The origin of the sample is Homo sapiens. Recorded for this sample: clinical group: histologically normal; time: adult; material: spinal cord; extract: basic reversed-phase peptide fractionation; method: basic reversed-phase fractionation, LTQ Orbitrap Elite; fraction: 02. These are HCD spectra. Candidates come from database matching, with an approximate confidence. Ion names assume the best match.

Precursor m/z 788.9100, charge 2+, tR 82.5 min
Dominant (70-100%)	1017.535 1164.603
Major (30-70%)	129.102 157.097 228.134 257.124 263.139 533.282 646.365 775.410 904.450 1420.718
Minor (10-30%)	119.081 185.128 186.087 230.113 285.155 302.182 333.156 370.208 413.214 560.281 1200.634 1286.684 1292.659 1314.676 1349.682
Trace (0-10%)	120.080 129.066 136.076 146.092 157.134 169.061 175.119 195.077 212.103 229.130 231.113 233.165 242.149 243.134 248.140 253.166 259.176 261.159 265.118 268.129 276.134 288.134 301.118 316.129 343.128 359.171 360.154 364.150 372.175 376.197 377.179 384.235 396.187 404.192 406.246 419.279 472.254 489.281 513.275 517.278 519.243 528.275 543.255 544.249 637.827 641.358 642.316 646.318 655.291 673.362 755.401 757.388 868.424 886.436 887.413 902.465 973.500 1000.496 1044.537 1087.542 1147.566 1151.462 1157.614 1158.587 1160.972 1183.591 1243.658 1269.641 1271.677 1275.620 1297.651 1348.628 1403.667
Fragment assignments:
120.080 immonium F
129.066 internal AG
129.102 a(1)
157.097 b(1)
186.087 internal GQ
212.103 internal NP
228.134 b(2)
233.165 internal FL-CO
243.134 internal LE
248.140 internal QF-CO
257.124 internal AGQ
261.159 internal FL
263.139 y(2)
276.134 internal QF
285.155 b(3)
333.156 internal GQF
359.171 y(3)-H2O
360.154 y(3)-NH3
372.175 internal LEE
377.179 y(3)
384.235 internal LRN
396.187 b(4)-NH3
404.192 internal AGQF
413.214 b(4)
513.275 internal ELRN
519.243 internal FLEE
528.275 internal EELR
533.282 y(4)
543.255 b(5)-NH3
560.281 b(5)
637.827 y(10)-H2O++
646.365 y(5)
673.362 b(6)
775.410 y(6)
886.436 y(7)-H2O
904.450 y(7)
1017.535 y(8)
1044.537 b(9)
1147.566 y(9)-NH3
1164.603 y(9)
1200.634 b(10)
1286.684 a(11)
1292.659 y(10)
1297.651 b(11)-NH3
1314.676 b(11)
1349.682 y(11)
1420.718 y(12)
Sequence: (+43.01)-LAGQFLEELRNPF
Certainty: very strong
Calculated mass: 1575.8045 Da; Bonds covered: 11 of 12; Species: Homo sapiens; Order not shown by the fragments: P12-F13